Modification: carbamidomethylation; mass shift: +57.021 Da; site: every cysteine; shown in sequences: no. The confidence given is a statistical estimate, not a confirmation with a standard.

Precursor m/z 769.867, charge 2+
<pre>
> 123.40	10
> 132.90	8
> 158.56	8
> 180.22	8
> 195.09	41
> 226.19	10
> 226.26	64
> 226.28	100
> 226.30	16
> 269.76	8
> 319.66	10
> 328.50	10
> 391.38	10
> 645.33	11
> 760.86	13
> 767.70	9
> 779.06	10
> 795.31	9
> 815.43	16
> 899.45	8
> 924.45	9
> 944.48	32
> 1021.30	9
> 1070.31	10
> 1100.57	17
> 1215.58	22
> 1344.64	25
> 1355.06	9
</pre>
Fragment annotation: y7 645.33, y9 815.43, y10 944.48, y12 1100.57, y13 1215.58, y14 1344.64, b2 195.09, b8 795.31, p-H2O^2+ 760.86
Ranking:
- GHEDGVEAVAASPSGR, probable, 90%
PTMs: none | Cleavages seen: 7 of 15 | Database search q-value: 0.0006 | Neutral mass: 1537.719 Da | Order not shown by the fragments: G1-H2, G5-V6, A10-R16

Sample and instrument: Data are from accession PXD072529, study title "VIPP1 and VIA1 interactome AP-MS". Species in the dataset: Synechocystis sp. PCC 6803 and Chlamydomonas reinhardtii. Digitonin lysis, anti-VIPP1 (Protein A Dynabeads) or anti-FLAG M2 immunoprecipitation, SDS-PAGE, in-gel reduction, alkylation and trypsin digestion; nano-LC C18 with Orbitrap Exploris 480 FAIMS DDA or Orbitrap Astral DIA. Protein digestion was performed with trypsin. Precursor fragmentation: HCD.